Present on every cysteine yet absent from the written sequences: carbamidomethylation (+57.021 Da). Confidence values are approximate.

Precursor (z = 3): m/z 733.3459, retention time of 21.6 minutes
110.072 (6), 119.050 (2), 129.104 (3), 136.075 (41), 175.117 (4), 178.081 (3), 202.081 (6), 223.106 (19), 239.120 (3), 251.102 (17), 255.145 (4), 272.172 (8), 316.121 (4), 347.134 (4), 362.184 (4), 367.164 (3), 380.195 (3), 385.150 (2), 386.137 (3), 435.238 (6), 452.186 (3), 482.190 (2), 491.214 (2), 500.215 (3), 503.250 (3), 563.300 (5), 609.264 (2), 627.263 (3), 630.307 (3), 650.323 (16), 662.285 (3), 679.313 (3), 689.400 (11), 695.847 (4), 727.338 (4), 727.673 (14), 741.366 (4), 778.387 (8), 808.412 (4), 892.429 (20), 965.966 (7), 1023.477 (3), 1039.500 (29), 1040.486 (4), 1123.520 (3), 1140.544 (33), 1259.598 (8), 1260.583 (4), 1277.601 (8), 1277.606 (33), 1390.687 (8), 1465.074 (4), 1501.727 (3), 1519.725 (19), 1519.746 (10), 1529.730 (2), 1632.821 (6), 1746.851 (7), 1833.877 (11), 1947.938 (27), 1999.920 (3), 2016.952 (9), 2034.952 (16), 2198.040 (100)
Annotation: [(175.117, "y1"), (272.172, "y2"), (435.238, "y3"), (563.300, "y4"), (650.323, "y5"), (778.387, "y6"), (892.429, "y7"), (1039.500, "y8"), (1140.544, "y9"), (1277.601, "y10"), (1390.687, "y11"), (695.847, "y11++"), (1519.725, "y12"), (1632.821, "y13"), (1746.851, "y14"), (1833.877, "y15"), (1947.938, "y16"), (2034.952, "y17"), (251.102, "b2"), (452.186, "b4"), (679.313, "b6"), (255.145, "y2-NH3"), (1123.520, "y9-NH3"), (1259.598, "y10-H2O"), (1260.583, "y10-NH3"), (630.307, "y10-H2O++"), (1501.727, "y12-H2O"), (808.412, "y13-NH3++"), (965.966, "y16-NH3++"), (2016.952, "y17-H2O"), (347.134, "b3-H2O"), (662.285, "b6-NH3"), (1040.486, "b9-H2O"), (223.106, "a2"), (727.338, "precursor-H2O+++"), (727.673, "precursor-NH3+++"), (2198.040, "precursor"), (202.081, "SN internal"), (362.184, "EIH-H2O internal"), (380.195, "EIH internal"), (110.072, "imm H"), (136.075, "imm Y")]
Match: YSNSNIEIHTFNQSQYPR
Match confidence: high, 99%
Modified residues: none; Elemental formula: C96H140N28O32; Calculated monoisotopic mass: 2197.0188 Da; Precursor error: -1.4 ppm; Bond coverage: 17 of 17; Measured neutral mass: 2197.016 Da; Order not fixed by the main ion series: none

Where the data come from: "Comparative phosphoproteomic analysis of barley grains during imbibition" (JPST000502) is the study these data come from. Embryos from imbibed half-grains were extracted in 8 M urea, digested with Lys-C and trypsin, and SDB-XC desalted. Phosphopeptides were enriched by HAMMOC titania tips and analysed by LC-MS/MS on a TripleTOF 5600. Sample details: organism: Hordeum vulgare; strain: Golden Promise; material: embryo; extract: phosphopeptide enrichment (HAMMOC, titania). The proteins had been digested by trypsin. MS/MS acquired on TripleTOF 5600.